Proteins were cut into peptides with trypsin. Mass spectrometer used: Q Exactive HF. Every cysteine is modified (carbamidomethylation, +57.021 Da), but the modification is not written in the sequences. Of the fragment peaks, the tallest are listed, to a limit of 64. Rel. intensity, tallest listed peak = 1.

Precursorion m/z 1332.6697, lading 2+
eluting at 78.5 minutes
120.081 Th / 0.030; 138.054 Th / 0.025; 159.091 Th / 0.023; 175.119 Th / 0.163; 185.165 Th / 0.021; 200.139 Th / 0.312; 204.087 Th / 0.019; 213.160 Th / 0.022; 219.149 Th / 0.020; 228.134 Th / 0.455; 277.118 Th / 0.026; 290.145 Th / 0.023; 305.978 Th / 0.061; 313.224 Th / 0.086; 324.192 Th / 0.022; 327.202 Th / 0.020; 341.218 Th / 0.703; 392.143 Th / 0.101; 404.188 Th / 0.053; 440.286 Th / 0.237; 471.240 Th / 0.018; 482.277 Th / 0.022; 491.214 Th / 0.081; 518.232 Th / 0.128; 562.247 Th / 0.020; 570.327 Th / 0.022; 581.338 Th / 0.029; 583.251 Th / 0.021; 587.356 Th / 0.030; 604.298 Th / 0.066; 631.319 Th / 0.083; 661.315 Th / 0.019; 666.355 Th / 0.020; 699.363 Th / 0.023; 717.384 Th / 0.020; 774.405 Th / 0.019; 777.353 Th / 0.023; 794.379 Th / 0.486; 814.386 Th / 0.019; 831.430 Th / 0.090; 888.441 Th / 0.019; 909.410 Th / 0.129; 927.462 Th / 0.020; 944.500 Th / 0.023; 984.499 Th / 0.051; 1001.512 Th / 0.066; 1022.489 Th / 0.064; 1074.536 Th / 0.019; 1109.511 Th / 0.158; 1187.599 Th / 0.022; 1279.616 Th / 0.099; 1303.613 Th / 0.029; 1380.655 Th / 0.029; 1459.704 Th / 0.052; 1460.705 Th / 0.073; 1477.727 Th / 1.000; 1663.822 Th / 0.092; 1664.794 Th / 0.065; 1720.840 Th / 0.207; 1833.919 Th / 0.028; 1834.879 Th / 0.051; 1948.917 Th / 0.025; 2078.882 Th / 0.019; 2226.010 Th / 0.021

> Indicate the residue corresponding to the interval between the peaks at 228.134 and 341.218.
Here the gap is 113.084, a match for leucine or isoleucine (L/I) with its residue mass of 113.084.

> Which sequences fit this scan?
NILVFEDLGWPTGLSIDYLNNDR
Reliability: 99%
Close rivals: none in contention

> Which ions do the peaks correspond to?
Imm-F (120.081); Imm-W (159.091); y_1 (175.119); int. LV-CO (185.165); a_2 (200.139); int. LV (213.160); b_2 (228.134); int. FE (277.118); y_2 (290.145); a_3 (313.224); b_3-NH3 (324.192); b_3 (341.218); int. FED (392.143); y_3 (404.188); b_4 (440.286); int. VFED (491.214); y_4 (518.232); b_5-NH3 (570.327); b_5 (587.356); y_5 (631.319); b_6-NH3 (699.363); y_6-NH3 (777.353); y_6 (794.379); b_7-NH3 (814.386); b_7 (831.430); y_7 (909.410); b_8 (944.500); b_9-NH3 (984.499); b_9 (1001.512); y_8 (1022.489); y_9 (1109.511); b_10 (1187.599); y_11 (1279.616); y_12 (1380.655); y_13-H2O (1459.704); y_13-NH3 (1460.705); y_13 (1477.727); y_14 (1663.822); y_15 (1720.840); y_16 (1833.919); y_17 (1948.917)

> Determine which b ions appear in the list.
b2, b3, b4, b5, b7, b8, b9 and b10.

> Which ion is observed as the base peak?
At m/z 1477.727: y_13, corresponding to the last 13 residues (PTGLSIDYLNNDR), charge 1+.